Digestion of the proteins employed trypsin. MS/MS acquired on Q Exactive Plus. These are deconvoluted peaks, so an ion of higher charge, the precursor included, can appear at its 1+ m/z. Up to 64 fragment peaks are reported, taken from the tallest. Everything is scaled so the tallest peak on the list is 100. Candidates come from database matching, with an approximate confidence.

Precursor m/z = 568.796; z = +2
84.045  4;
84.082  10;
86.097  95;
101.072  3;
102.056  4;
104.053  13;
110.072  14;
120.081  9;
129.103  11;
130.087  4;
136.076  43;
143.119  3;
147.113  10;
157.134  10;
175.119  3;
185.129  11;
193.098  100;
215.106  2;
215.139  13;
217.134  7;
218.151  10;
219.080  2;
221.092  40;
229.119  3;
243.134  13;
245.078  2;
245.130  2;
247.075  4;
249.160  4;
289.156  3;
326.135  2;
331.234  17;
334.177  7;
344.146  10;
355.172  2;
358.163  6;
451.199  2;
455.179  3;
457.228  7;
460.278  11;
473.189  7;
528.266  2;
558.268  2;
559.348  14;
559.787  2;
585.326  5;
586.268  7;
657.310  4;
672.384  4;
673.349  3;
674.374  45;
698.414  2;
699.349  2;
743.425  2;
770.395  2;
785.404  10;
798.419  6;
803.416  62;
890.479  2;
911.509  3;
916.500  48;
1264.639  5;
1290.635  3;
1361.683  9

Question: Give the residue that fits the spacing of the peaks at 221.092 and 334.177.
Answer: Spacing 113.085 -> leucine or isoleucine (L/I), residue mass 113.084.

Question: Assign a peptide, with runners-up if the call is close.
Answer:
1. GYLEDVELAK 0.99

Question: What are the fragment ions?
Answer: {"immonium E-H2O": 84.05, "immonium K-NH3": 84.08, "immonium L/I": 86.10, "immonium E": 102.06, "y1-H2O": 129.10, "y1-NH3": 130.09, "immonium Y": 136.08, "y1": 147.11, "int LA-CO": 157.13, "int LA": 185.13, "a2": 193.10, "int LE-CO": 215.14, "y2": 218.15, "b2": 221.09, "int VE": 229.12, "int LE": 243.13, "int ED": 245.08, "int EDV-H2O": 326.14, "y3": 331.23, "b3": 334.18, "int EDV": 344.15, "int LED": 358.16, "int LEDV": 457.23, "y4": 460.28, "int EDVE": 473.19, "y5": 559.35, "p-H2O++": 559.79, "y6": 674.37, "y7-H2O": 785.40, "y7": 803.42, "y8": 916.50}

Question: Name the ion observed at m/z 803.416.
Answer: m/z 803.416, ion y7, the last 7 residues (EDVELAK), charge 1+.

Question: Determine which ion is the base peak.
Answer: The ion observed at m/z 193.098 is a2. It represents the first 2 residues (GY), charge 1+, minus CO.

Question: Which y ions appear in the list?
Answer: y1, y2, y3, y4, y5, y6, y7 and y8.

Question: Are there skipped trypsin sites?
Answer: Zero.